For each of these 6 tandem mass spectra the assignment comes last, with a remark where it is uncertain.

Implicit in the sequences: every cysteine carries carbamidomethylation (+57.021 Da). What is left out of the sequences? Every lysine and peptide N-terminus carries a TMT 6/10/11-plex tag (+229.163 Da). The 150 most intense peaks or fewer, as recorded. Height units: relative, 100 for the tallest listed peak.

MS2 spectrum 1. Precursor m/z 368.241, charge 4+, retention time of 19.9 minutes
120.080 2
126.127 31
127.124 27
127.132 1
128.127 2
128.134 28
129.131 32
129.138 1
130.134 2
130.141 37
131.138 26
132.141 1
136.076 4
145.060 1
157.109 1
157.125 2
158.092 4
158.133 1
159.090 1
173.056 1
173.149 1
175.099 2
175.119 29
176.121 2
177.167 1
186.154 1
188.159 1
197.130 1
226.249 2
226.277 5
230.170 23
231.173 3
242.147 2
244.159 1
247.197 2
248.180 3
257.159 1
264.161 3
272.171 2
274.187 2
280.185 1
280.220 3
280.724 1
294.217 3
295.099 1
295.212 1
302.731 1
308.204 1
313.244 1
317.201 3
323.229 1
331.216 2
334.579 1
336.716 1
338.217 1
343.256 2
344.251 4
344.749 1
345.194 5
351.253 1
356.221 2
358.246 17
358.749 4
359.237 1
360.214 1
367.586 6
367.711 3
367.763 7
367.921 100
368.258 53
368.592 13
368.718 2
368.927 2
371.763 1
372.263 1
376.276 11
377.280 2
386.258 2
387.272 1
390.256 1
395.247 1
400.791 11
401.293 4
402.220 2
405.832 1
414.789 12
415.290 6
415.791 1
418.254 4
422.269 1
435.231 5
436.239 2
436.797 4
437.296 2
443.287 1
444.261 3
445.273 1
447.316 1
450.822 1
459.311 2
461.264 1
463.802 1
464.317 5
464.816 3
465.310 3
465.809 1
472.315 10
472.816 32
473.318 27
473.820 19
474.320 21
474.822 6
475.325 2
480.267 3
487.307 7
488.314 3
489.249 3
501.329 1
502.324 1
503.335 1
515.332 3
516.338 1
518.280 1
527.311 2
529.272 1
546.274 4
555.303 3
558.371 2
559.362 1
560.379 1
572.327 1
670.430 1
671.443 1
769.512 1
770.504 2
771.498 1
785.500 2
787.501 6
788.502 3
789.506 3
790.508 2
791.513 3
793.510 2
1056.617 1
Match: no peptide assigned

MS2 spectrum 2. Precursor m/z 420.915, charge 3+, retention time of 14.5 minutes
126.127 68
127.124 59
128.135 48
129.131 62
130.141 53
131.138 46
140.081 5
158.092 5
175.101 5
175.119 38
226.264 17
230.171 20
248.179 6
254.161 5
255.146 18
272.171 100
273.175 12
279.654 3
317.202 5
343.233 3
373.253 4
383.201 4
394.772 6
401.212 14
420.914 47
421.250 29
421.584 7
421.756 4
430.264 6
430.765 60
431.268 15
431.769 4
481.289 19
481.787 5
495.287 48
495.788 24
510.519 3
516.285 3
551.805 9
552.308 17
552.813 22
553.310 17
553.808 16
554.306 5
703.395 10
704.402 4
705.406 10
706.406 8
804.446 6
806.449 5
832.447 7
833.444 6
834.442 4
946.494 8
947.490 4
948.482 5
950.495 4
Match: SAKDEPR (fairly high)
Modified residues: only the fixed ones
Backbone bonds with an ion: 5 of 6
Peak labels: y2 at 272.171, tag reporter at 126.127, tag reporter at 129.131, b4++ at 430.765, tag reporter at 127.124, tag reporter at 130.141, b5++ at 495.287, tag reporter at 128.135, precursor+++ at 420.914, tag reporter at 131.138, y1 at 175.119, precursor+++ iso1 at 421.250, b5++ iso1 at 495.788, tag ion at 230.171, y2-NH3 at 255.146, b4++ iso1 at 431.268, y3 at 401.212, y2 iso1 at 273.175, precursor+++ iso2 at 421.584, y1-NH3 at 158.092, b1 at 317.202, y2-H2O at 254.161, b3++ at 373.253, b4++ iso2 at 431.769, y3-H2O at 383.201

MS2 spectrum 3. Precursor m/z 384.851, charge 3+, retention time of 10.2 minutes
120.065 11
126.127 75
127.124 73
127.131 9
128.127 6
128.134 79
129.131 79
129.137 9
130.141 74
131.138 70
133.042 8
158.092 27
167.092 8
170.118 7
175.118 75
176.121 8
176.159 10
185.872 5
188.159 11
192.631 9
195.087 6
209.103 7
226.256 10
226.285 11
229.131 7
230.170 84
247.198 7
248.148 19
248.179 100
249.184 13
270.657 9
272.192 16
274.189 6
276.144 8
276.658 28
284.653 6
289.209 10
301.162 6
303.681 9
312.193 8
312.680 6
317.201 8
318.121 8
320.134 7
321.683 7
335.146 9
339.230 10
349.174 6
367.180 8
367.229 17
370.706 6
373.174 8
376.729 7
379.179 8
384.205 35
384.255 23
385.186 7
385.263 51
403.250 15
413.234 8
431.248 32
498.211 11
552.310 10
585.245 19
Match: SNHSYCR (fairly high)
Modified residues: only the fixed ones
Backbone bonds with an ion: 6 of 6
Peak labels: tag ion at 230.170, tag reporter at 128.134, tag reporter at 129.131, tag reporter at 126.127, y1 at 175.118, tag reporter at 130.141, tag reporter at 127.124, tag reporter at 131.138, b2 at 431.248, y1-NH3 at 158.092, y4 at 585.245, a2 at 403.250, y3 at 498.211, a1 at 289.209, tag reporter at 127.131, tag reporter at 129.137, y2 at 335.146, y2-NH3 at 318.121, y1 iso1 at 176.121, imm(C(cam)) at 133.042, b3-NH3++ at 276.144, precursor-NH3+++ at 379.179, b1 at 317.201, b2-H2O at 413.234, tag reporter at 128.127, b3++ at 284.653

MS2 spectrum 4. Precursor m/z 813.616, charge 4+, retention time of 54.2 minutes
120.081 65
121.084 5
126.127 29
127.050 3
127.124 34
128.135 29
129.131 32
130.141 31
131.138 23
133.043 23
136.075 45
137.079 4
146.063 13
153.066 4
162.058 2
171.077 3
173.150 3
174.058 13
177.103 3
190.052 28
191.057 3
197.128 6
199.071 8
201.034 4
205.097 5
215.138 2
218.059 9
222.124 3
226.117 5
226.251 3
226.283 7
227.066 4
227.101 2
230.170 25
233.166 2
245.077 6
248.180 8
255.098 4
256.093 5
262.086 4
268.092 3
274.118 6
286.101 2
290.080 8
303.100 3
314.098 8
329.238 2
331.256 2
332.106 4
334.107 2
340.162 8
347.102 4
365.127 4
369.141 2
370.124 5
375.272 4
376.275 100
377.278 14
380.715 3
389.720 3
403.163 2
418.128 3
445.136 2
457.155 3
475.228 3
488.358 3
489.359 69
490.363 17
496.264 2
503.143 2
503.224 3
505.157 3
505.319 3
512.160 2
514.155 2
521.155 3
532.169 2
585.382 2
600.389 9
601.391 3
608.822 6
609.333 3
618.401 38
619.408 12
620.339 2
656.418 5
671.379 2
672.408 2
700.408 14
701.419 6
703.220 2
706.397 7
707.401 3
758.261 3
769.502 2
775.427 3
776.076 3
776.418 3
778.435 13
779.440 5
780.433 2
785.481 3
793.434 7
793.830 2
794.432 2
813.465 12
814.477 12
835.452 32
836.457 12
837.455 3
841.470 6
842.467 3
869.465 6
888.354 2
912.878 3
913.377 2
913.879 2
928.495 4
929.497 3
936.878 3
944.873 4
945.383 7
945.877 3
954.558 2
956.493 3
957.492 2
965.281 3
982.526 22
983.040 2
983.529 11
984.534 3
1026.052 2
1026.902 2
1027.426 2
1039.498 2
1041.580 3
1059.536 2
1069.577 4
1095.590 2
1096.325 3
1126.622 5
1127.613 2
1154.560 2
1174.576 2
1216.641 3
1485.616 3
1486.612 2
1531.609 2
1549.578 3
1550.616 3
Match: unidentified

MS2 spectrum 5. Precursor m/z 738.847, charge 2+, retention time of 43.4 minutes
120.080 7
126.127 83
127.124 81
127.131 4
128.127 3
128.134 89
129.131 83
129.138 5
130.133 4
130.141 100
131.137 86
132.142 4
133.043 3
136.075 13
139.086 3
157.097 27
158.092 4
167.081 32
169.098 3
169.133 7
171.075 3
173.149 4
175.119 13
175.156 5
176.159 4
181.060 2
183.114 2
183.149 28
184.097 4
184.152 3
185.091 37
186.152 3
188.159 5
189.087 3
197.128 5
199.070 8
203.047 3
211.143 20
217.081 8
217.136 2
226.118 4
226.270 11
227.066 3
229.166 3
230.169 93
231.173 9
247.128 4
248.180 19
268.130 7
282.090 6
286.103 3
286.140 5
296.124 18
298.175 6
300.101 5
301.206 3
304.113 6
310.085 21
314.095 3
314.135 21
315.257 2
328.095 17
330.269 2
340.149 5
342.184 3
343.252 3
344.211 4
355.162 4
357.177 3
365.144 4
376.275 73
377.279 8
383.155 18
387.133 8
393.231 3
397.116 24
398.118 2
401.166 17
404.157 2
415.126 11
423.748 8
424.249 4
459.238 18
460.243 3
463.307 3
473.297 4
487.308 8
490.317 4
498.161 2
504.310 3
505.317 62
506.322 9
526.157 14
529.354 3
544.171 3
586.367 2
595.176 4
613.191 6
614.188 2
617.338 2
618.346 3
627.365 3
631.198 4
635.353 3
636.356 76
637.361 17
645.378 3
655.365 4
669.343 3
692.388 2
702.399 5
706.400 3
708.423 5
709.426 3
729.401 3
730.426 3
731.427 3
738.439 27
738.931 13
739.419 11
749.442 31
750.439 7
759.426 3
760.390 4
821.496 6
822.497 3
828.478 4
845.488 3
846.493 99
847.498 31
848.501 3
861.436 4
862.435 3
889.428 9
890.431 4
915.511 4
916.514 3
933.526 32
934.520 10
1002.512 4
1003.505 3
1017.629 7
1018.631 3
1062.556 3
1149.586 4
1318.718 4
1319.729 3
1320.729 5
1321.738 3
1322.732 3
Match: unknown

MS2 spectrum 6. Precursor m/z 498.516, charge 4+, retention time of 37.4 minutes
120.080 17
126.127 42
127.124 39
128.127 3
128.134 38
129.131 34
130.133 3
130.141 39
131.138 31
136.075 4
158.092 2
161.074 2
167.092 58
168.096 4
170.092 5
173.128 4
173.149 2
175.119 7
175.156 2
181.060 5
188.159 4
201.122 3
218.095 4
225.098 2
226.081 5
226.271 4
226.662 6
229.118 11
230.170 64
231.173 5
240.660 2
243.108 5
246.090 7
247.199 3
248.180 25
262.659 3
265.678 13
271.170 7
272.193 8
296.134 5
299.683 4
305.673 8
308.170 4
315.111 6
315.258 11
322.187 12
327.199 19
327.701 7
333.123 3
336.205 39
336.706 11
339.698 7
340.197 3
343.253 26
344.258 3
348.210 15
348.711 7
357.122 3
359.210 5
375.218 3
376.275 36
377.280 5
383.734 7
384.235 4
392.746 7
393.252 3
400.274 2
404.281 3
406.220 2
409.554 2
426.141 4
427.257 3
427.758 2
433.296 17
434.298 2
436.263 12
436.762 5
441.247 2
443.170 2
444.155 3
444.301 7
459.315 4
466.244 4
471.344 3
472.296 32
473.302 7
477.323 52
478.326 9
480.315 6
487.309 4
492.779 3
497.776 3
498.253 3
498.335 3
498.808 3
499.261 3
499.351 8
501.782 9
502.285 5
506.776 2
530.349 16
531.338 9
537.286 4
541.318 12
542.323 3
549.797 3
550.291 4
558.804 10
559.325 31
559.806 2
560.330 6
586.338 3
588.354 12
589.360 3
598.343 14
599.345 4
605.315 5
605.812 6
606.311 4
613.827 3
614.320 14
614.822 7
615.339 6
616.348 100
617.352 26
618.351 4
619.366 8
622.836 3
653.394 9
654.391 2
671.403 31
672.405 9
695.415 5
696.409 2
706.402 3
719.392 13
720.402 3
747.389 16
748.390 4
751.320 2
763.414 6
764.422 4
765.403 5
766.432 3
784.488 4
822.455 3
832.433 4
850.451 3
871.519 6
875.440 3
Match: no peptide assigned

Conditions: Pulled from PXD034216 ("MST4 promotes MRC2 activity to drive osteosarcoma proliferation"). Origin (species): Homo sapiens. Cell pellets lysed in SDT buffer, FASP trypsin digestion, TMT 6-plex labelling, high-pH reverse-phase fractionation, nanoLC C18 separation, Orbitrap data-dependent top10 HCD acquisition in positive mode. Conditions of this sample: strain: SaOS-2; material: osteosarcoma cells; tmt mix: MST4 overexpression and empty vector control, three replicates each. The protease here was trypsin. Recorded with HCD fragmentation (instrument: Orbitrap Fusion).